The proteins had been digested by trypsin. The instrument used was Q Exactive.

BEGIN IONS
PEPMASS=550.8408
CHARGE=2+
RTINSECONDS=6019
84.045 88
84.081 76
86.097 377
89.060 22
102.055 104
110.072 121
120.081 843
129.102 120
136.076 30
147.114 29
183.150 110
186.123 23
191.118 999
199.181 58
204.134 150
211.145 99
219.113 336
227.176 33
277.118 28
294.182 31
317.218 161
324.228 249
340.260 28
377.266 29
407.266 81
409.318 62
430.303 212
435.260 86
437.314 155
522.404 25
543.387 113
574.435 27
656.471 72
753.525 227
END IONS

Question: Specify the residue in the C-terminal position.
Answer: K (lysine).

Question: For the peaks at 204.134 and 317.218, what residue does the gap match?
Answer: A gap of 113.084 fits leucine or isoleucine (L/I), residue mass 113.084.

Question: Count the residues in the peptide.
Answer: 10 residues long.

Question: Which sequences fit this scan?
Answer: {"AFEPLLLLGK": "high"}

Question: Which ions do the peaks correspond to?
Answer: a2 at 191.118 | immonium F at 120.081 | immonium L/I at 86.097 | b2 at 219.113 | int(PLL) at 324.228 | y7 at 753.525 | y4 at 430.303 | y3 at 317.218 | int(PLLL) at 437.314 | y2 at 204.134 | y1-H2O at 129.102 | y5 at 543.387 | int(PL-CO) at 183.150 | immonium E at 102.055 | int(PL) at 211.145 | immonium E-H2O at 84.045 | immonium K-NH3 at 84.081 | y6 at 656.471 | int(LL-CO) at 199.181 | int(LL) at 227.176 | y1 at 147.114 | y7(2+) at 377.266 | int(FE) at 277.118 | int(LLL) at 340.260 | y2-H2O at 186.123

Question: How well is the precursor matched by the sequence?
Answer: The error is +2.6 ppm relative to the theoretical m/z of 550.8393.

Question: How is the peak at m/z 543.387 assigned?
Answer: At m/z 543.387 the ion is y5, which denotes the last 5 residues (LLLGK), charge 1+.